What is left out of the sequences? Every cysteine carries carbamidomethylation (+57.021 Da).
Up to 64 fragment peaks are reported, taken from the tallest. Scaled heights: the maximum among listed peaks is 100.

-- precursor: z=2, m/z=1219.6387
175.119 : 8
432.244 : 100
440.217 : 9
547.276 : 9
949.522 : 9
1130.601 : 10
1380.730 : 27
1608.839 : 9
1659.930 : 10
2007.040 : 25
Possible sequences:
  TGGIETVEASIHISNVALVDPSTK, about even, 60%
Precursor neutral mass: 2437.263 Da
Matched peaks: 432.244 [y4+], 1380.730 [y13+], 2007.040 [b20+], 1130.601 [y11+], 1608.839 [b16+], 547.276 [y5+], 440.217 [b5-H2O+]

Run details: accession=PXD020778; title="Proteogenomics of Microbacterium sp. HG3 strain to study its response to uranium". Biological source: Microbacterium sp. Experimental condition: strain: HG3. Protein cleavage by trypsin. MS/MS acquired on Q Exactive HF.